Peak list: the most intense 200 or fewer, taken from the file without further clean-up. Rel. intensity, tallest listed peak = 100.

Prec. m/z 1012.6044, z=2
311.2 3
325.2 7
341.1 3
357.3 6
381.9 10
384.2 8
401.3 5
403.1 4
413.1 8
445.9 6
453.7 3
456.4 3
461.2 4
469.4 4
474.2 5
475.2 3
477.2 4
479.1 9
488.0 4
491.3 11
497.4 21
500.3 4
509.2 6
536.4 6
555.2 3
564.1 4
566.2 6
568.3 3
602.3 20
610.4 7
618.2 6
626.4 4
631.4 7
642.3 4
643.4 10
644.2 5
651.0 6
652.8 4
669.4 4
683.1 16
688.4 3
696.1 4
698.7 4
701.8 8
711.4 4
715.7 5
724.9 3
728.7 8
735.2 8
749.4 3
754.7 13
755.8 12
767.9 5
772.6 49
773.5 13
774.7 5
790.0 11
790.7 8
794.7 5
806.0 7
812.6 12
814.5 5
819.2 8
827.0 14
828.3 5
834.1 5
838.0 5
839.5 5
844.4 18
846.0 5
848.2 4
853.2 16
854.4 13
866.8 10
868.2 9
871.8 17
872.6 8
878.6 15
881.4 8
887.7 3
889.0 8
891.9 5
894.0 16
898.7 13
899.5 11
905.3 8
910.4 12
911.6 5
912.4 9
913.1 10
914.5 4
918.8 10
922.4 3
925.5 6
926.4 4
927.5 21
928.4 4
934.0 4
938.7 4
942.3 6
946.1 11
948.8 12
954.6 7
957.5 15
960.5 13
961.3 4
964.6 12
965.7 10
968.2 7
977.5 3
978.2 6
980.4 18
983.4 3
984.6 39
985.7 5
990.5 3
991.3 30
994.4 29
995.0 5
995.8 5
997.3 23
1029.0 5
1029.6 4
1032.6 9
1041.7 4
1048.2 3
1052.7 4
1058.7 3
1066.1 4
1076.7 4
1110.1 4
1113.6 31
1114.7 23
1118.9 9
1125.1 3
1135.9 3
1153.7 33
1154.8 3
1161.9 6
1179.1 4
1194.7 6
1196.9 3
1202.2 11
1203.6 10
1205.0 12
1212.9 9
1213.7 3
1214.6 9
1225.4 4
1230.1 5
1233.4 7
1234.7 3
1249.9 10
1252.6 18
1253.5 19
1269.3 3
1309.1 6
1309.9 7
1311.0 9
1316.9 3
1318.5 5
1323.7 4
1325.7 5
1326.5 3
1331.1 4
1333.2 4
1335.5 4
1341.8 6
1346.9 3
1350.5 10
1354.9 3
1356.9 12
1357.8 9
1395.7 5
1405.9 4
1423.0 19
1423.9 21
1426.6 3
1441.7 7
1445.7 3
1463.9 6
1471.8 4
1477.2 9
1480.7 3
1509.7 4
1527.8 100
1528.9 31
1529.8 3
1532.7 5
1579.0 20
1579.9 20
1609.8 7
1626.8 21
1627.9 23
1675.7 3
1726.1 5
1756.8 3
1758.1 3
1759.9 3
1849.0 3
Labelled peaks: {"602.3": "y5", "772.6": "y7 +GI", "871.8": "y8 +V", "984.6": "y9 +I", "1113.6": "y10 +E", "1212.9": "y11 +V", "1341.8": "y12 +E", "1527.8": "y14 +GE", "1626.8": "y15 +V", "927.5": "y17++ +VK", "497.4": "b5", "812.6": "b8 +GEE", "911.6": "b9 +V", "1153.7": "b11 +EI", "1252.6": "b12 +V", "1423.0": "b14 +GI", "1579.0": "b15 +R", "1194.7": "y11-H2O", "536.4": "b6-H2O", "1234.7": "b12-H2O", "469.4": "a5", "773.5": "y7 isotope", "872.6": "y8 isotope", "985.7": "y9 isotope", "1114.7": "y10 isotope", "1154.8": "b11 isotope", "1423.9": "b14 isotope", "1528.9": "y14 isotope", "1579.9": "b15 isotope", "1627.9": "y15 isotope"}
Sequence: GIVKVGEEVEIVGIRPTTK (prob. 0.99)
Calculated mass: 2023.1677 Da | Mass error: +13.1 ppm | Bond coverage: 11 of 18 | Precursor neutral mass: 2023.194 Da | Order not fixed by the main ion series: G1-I2, V3-K4, G6-E7, G13-I14, P16-K19

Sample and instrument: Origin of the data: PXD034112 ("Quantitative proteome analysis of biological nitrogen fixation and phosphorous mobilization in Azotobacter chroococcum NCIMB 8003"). Cells washed in phosphate buffer, sonicated, proteins precipitated with 2D Clean-Up kit, resuspended in urea buffer; label-free LC-MS/MS on Orbitrap Fusion. Sample details: organism: Azotobacter chroococcum; strain: NCIMB 8003; material: cells. Proteins were cut into peptides with trypsin. Run on Orbitrap Fusion, fragmented with CID. Fragment m/z values are accurate only to about 0.5.